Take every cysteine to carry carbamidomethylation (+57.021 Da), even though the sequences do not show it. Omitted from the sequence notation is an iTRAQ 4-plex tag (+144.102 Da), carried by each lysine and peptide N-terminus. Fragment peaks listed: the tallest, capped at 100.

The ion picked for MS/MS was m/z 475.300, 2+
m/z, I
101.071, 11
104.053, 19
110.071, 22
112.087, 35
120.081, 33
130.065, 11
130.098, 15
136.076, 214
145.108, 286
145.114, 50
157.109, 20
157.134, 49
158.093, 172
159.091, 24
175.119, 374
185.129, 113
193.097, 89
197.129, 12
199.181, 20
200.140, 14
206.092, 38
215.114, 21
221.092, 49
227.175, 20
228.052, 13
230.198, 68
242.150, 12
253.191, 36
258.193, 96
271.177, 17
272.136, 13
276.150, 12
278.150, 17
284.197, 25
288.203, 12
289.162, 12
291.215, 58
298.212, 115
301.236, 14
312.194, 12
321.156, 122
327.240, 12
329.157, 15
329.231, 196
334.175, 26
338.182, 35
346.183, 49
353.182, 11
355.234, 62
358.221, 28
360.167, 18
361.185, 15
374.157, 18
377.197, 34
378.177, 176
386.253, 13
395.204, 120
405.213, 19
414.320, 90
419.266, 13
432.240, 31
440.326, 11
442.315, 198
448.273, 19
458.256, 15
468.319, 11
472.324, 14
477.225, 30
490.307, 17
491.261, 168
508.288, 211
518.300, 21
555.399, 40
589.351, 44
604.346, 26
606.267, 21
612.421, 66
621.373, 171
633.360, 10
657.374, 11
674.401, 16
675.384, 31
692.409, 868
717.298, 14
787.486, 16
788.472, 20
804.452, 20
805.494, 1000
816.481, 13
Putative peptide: LAILGYR
Confidence: 70%
Other contenders: IAILGYR 30%
These differ only by I and L, which have the same mass.
Neutral mass: 948.585 Da
Assignments for the first candidate: 112.087 -> immonium R-NH3, 136.076 -> immonium Y, 145.108 -> cleaved tag, 157.109 -> y1-H2O, 157.134 -> int(AI-CO), 158.093 -> y1-NH3, 175.119 -> y1, 185.129 -> int(AI), 193.097 -> int(GY-CO), 199.181 -> int(IL-CO), 221.092 -> int(GY), 227.175 -> int(IL), 230.198 -> a1, 258.193 -> b1, 284.197 -> int(ILG), 298.212 -> int(AIL), 301.236 -> a2, 321.156 -> y2-NH3, 329.231 -> b2, 334.175 -> int(LGY), 338.182 -> y2, 355.234 -> int(AILG), 378.177 -> y3-NH3, 395.204 -> y3, 414.320 -> a3, 442.315 -> b3, 491.261 -> y4-NH3, 508.288 -> y4, 555.399 -> b4, 604.346 -> y5-NH3, 612.421 -> b5, 621.373 -> y5, 675.384 -> y6-NH3, 692.409 -> y6

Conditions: Derived from Mus musculus. Recorded for this sample: material: sperm; itraq mix: Cmtm4 knockout and wild type. Digested with trypsin. Recorded on Q Exactive.